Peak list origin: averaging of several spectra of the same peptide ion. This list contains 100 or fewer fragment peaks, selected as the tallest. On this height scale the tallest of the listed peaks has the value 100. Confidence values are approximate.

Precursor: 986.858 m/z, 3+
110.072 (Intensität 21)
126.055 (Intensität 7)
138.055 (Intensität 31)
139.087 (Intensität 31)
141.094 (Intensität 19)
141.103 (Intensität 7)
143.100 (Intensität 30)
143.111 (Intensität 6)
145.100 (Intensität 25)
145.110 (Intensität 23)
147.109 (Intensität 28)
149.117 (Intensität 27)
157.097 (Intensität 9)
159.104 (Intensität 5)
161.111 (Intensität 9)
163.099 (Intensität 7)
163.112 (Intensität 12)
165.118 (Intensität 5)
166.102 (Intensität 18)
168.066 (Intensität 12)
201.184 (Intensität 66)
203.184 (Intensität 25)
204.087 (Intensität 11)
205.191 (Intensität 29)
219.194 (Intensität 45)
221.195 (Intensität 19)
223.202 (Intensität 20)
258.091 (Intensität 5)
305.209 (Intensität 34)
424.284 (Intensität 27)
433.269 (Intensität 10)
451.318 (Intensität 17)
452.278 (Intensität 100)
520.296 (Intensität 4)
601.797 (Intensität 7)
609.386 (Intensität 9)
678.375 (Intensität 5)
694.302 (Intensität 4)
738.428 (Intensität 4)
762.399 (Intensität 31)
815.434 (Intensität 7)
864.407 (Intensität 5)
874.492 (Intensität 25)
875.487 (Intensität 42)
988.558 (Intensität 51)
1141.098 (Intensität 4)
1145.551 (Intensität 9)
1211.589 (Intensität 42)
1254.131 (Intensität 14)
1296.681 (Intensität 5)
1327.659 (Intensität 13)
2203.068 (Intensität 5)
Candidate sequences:
1. (itraq8)-FPEHC(cam)GIGIK(itraq8)PC(cam)SEEGTK(itraq8), high
Share of listed intensity explained: 32%; Protein: Isocitrate dehydrogenase [NADP] (icd, P08200); Order not fixed by the main ion series: P2-E3, C5-I7, I9-K10, P11-E14, G16-T17
Fragment ions: 452.278: b1 | 1211.589: y8 | 305.209: tag ion | 424.284: a1 | 874.492: b10(2+) | 110.072: imm. H | 451.318: y1 | 1254.131: y17(2+) | 609.386: y3 | 1145.551: b7 | 601.797: b8(2+) | 815.434: b4 | 678.375: b3 | 1141.098: y15(2+) | 694.302: internal PEHC(cam)GI | 738.428: y4

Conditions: The sample was obtained from Escherichia coli. MS/MS fragmentation: HCD.